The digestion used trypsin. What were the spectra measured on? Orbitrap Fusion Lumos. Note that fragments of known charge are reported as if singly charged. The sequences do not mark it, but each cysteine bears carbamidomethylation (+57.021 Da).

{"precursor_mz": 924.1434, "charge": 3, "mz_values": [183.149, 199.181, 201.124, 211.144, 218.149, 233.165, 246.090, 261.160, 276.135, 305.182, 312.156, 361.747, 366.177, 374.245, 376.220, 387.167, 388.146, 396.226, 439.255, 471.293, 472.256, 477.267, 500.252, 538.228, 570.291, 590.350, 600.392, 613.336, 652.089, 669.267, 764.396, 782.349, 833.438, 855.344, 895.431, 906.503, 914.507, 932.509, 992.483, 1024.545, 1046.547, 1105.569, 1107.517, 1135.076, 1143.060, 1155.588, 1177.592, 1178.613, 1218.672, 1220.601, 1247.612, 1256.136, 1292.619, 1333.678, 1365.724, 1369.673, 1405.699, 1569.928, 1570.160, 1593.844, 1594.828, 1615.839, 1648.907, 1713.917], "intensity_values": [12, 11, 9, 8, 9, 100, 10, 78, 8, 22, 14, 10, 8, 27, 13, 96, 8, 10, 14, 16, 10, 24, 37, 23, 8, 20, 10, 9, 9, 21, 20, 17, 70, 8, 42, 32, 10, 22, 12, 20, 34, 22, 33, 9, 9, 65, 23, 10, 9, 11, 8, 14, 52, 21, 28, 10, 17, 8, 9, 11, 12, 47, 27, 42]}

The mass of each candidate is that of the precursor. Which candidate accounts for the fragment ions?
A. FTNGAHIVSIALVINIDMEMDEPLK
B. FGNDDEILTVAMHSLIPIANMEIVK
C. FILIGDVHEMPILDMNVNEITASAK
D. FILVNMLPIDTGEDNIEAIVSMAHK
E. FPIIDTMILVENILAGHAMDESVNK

C (FILIGDVHEMPILDMNVNEITASAK). Ion types: b and y; matched: 2 for A, 0 for B, 18 for C, 2 for D and 2 for E.

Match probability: 0.99
Peak assignments: 218.15 [y2] | 305.18 [y3] | 376.22 [y4] | 477.27 [y5] | 590.35 [y6] | 833.44 [y8] | 932.51 [y9] | 1046.55 [y10] | 1177.59 [y11] | 1292.62 [y12] | 1405.70 [y13] | 1615.84 [y15] | 261.16 [b2] | 374.25 [b3] | 1024.55 [b9] | 1155.59 [b10] | 1365.72 [b12] | 1593.84 [b14] | 201.12 [y2-NH3] | 439.26 [b8-H2O++] | 233.17 [a2] | 183.15 [internal PI-CO] | 211.14 [internal PI] | 246.09 [internal MN] | 366.18 [internal VHE]